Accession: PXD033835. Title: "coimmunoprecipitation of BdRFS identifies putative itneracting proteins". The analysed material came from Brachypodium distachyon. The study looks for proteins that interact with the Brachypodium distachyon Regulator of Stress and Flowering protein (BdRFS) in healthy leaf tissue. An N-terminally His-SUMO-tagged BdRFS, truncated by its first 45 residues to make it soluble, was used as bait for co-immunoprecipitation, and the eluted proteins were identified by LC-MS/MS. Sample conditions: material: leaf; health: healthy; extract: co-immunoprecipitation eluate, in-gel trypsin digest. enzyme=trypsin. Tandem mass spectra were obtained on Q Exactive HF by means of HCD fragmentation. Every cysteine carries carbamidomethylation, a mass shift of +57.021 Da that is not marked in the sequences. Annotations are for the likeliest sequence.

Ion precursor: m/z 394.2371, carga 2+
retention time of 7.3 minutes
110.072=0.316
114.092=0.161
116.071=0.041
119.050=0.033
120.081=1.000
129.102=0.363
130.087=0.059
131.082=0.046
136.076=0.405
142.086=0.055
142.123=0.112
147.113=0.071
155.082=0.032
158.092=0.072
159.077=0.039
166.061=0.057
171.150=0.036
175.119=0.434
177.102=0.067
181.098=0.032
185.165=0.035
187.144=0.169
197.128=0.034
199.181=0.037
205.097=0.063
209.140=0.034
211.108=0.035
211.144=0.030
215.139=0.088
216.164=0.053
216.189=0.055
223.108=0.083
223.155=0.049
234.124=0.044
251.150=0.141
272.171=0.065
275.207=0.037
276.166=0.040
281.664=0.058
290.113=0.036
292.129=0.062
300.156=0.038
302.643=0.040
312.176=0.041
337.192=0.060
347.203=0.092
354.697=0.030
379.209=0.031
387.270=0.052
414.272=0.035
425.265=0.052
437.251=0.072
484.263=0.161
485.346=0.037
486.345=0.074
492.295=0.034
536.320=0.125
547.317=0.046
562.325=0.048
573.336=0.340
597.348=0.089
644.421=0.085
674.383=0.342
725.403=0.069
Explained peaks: 175.12 (y_1); 387.27 (y_3); 573.34 (y_5); 674.38 (y_6); 215.14 (b_2); 158.09 (y_1-NH3); 197.13 (b_2-H2O); 187.14 (a_2); 300.16 (internal GEL)
Candidate: ITGELVR
P(correct): 0.90
Close rivals: none
Elemental formula: C34H62N10O11 | Calculated monoisotopic mass: 786.4600 Da | Explained intensity: 24% | Backbone bonds with an ion: 4 of 6 | From protein: Glutamate-1-semialdehyde 2,1-aminomutase, chloroplastic (LOC100845106, I1I8X4) | Protein positions: 374-380 | Order not shown by the fragments: G3-E4, L5-V6